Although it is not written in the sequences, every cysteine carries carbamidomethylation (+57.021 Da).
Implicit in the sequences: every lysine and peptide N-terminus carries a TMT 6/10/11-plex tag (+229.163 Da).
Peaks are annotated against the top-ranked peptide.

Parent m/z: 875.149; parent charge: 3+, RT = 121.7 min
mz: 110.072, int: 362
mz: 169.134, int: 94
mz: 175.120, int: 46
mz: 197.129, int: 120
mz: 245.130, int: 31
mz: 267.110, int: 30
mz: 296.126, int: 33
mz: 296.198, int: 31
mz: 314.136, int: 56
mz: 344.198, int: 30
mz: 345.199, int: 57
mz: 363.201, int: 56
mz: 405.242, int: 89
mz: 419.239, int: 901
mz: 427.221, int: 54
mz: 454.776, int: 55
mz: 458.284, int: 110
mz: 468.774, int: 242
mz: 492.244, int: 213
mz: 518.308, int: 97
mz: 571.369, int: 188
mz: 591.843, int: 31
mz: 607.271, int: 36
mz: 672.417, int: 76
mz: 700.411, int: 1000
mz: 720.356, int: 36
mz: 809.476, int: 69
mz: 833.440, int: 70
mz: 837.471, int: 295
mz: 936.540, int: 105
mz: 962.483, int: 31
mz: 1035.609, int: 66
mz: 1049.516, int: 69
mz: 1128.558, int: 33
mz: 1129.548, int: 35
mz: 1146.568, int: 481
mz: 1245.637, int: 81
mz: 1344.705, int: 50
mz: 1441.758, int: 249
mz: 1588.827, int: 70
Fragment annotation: y1 +R = 175.120, y3 +ST = 363.201, y4 +E = 492.244, y5 +D = 607.271, y6 +L = 720.356, y7 +L = 833.440, y8 +E = 962.483, y9 +S = 1049.516, y10 +P = 1146.568, y11 +V = 1245.637, y12 +V = 1344.705, y13 +P = 1441.758, y14 +F = 1588.827, b1 +D = 345.199, b2 +L = 458.284, b3 +L = 571.369, b4 +E = 700.411, b5 +H = 837.471, b5++ = 419.239, b6 +V = 936.540, b6++ = 468.774, b7 +V = 1035.609, b7++ = 518.308, b8++ +F = 591.843, y10-H2O = 1128.558, y10-NH3 = 1129.548, a4 = 672.417, a5 = 809.476, internal PV-CO = 169.134, internal PV = 197.129, internal FP = 245.130, internal EH = 267.110, internal PSE-H2O = 296.126, internal PVV = 296.198, internal PSE = 314.136, internal VFP = 344.198, internal PSEL = 427.221, immonium H = 110.072
Peptide matches: {"DLLEHVVFPVVPSELLDESTR": "99%"}
Monoisotopic mass: 2622.4108 Da; Explained intensity: 98%; Bond coverage: 19 of 20; Protein: S-adenosylmethionine synthase (metK, B8FSB9); Location: 213-233; Species: Desulfitobacterium hafniense; Neutral mass: 2622.425 Da; Stretches of unproven order: S19-T20

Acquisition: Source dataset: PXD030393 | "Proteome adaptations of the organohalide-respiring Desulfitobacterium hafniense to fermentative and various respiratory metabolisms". The sample was taken from Desulfitobacterium hafniense DCB-2. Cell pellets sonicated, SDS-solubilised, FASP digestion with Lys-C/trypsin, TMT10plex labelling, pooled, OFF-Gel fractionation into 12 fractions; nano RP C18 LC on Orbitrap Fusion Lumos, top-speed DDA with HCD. The protein sample was treated with trypsin for digestion. Which instrument and fragmentation? Orbitrap Fusion Lumos and HCD.